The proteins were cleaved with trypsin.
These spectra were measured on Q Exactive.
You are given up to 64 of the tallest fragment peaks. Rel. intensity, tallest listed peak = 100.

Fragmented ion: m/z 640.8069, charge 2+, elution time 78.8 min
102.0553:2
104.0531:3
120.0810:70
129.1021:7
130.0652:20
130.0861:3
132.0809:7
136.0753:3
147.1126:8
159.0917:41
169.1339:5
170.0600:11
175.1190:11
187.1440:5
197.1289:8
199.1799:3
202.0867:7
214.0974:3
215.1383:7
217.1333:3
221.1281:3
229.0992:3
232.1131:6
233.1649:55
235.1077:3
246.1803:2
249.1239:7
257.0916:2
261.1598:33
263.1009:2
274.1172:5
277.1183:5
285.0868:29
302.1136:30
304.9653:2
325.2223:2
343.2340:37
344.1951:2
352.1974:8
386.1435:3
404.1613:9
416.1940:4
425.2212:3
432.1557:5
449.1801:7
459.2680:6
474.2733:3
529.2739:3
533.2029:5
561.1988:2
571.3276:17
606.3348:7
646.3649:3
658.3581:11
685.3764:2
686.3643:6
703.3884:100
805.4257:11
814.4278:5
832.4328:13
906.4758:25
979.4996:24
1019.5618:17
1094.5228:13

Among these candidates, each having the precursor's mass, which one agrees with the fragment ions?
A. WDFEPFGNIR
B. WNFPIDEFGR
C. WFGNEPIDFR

Option A. For the b and y ions, the match counts are 10 for A, 2 for B and 2 for C.

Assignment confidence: confident
Matched peaks:
mz,ion
102.06,imm E
120.08,imm F
159.09,imm W
175.12,y1
235.11,int DF-CO
249.12,int FE-CO
263.10,int DF
274.12,a2
277.12,int FE
302.11,b2
352.20,y6^2
416.19,int PFGN
449.18,b3
459.27,y4
529.27,int PFGNI
606.33,y5
686.36,y6-NH3
703.39,y6
814.43,y7-H2O
832.43,y7
979.50,y8
1094.52,y9
Apparently also in the isolation window: FLITFSPMPVK [z=2] - y1 147.11, y2 246.18, b2 261.16, y3 343.23, y4 474.27, y5 571.33, y6 658.36, y7 805.43, y8 906.48, y9 1019.56